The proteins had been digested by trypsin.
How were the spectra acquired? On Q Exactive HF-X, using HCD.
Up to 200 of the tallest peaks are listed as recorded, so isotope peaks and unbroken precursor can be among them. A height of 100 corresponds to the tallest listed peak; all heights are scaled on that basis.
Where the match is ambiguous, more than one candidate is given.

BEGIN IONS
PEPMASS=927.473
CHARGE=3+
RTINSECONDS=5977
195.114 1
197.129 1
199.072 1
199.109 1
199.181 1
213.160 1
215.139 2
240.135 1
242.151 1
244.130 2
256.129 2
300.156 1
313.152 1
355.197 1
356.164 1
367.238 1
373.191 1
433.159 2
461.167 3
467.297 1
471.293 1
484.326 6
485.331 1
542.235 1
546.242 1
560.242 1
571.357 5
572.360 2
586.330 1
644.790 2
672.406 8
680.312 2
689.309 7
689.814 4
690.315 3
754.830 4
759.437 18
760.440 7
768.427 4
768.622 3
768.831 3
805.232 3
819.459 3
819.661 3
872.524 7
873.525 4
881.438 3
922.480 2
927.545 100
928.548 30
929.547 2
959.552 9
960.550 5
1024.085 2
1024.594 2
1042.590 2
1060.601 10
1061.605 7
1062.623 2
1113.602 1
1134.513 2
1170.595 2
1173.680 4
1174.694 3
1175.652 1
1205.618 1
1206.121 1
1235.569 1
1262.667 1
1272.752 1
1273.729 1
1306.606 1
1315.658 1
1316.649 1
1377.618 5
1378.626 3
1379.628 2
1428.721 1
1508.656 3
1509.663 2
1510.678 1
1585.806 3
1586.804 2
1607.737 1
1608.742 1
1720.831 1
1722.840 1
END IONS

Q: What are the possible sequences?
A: SSEELDMDKVTAAMVLTSLSTSPLVR - very high

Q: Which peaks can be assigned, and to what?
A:
484.33  y4
571.36  y5 +S
672.41  y6 +T
759.44  y7 +S
872.52  y8 +L
959.55  y9 +S
1060.60  y10 +T
1173.68  y11 +L
1272.75  y12 +V
433.16  b4
546.24  b5 +L
1134.51  b10
1235.57  b11 +T
1306.61  b12 +A
1377.62  b13 +A
689.31  b13++
1508.66  b14 +M
754.83  b14++
1607.74  b15 +V
1720.83  b16 +L
467.30  y4-NH3
1042.59  y10-H2O
644.79  b12-H2O++
680.31  b13-H2O++
197.13  int(LT-H2O)
213.16  int(VL)
215.14  int(LT)
244.13  int(DK)
373.19  int(AAMV)
485.33  y4 isotope
572.36  y5 isotope
689.81  b13++ isotope
690.32  b13++ 2nd isotope
760.44  y7 isotope
873.53  y8 isotope
960.55  y9 isotope
1061.61  y10 isotope
1378.63  b13 isotope
1379.63  b13 2nd isotope
1509.66  b14 isotope
1510.68  b14 2nd isotope
1608.74  b15 isotope

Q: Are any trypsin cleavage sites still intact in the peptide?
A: 1, after K9.

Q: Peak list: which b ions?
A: b4, b5, b10, b11, b12, b13, b14, b15 and b16.

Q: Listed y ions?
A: y4, y5, y6, y7, y8, y9, y10, y11 and y12.